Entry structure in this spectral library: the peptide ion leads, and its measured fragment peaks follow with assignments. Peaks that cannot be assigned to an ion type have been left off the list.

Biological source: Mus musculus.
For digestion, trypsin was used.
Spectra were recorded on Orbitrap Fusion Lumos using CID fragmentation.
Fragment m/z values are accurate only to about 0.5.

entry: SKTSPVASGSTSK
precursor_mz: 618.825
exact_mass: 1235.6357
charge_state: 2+
productMz: [1022.7,1021.7,1003.7,985.6,921.7,920.7,834.6,833.6,609.8,600.5,404.3,386.4,216.2]
intensity: [14,59,19,4,5,41,7,51,100,68,8,10,11]
ion: ["y11 isotope","y11","b11","b11-H2O","y10 isotope","y10","y9 isotope","y9","parent-H2O++","b6","b4","b4-H2O","b2"]
Reliability: 0.99

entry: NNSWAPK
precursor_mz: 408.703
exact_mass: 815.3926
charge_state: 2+
productMz: [702.5,653.4,589.3,588.4,574.3,573.3,570.4,556.3,555.4,501.4,399.6,316.3,315.3,244.2,229.2,226.3,212.2,147.2,130.2,129.1]
intensity: [9,5,19,95,5,20,4,13,6,25,100,11,19,47,39,5,20,23,10,8]
ion: ["y6","b6-NH3","y5 isotope","y5","b5 isotope","b5","y5-H2O","b5-NH3","b5-H2O","y4","parent-H2O++","b3","y3","y2","b2","y2-H2O","b2-NH3","y1","y1-NH3","y1-H2O"]
Reliability: 0.99

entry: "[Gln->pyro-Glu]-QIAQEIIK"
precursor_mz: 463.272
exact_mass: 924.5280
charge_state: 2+
productMz: [780.5,779.5,701.5,684.5,666.5,630.5,553.3,503.4,502.4,454.1,424.3,373.4,351.3,296.2,260.3,225.2,147.1]
intensity: [16,100,9,16,28,33,13,11,95,86,60,13,32,19,20,8,24]
ion: ["b7 isotope","b7","y6","y6-NH3","b6","y5","b5","y4 isotope","y4","parent-H2O++","b4","y3","y6++","b3","y2","b2","y1"]
Reliability: 0.99

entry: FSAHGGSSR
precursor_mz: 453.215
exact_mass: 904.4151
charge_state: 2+
productMz: [671.3,601.3,600.4,500.4,464.3,463.3,444.4,425.4,406.2,379.8,336.2,300.8,217.2]
intensity: [7,6,14,4,6,45,100,12,9,17,15,36,5]
ion: ["y7","y6 isotope","y6","b5","y5 isotope","y5","parent-H2O++","b4-H2O","y4","y8++","y7++","y6++","b2-H2O"]
Reliability: 0.98

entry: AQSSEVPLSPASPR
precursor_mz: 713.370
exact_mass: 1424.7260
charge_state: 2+
productMz: [1226.8,1154.7,923.7,899.6,882.6,881.6,825.6,824.6,812.7,784.5,704.3,614.3,602.4,584.3,527.4,503.4]
intensity: [8,6,14,16,10,5,14,100,7,6,43,16,36,15,22,8]
ion: ["y12","b12","y9","b9","b9-NH3","b9-H2O","y8 isotope","y8","b8","a8","parent-H2O++","y6 or y12++","b6","b6-H2O","y5","b5"]
Reliability: 0.99

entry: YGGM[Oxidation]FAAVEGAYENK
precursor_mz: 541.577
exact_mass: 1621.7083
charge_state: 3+
productMz: [811.4,810.5,714.2,682.6,681.4,664.4,624.4,554.5,553.3,535.3,526.7,500.4,471.8,455.3,407.5,405.8,390.3,341.3,261.2]
intensity: [13,38,11,42,100,22,21,15,53,20,50,17,18,20,17,19,17,11,11]
ion: ["y7 isotope","y7","b7","y6 isotope","y6","y6-NH3 or y12-H2O++","y5","y4 isotope","y4","y4-H2O","y10++","b10++","b9++","y8++","b8++","y7++","y3","y6++","y2"]
Reliability: 0.99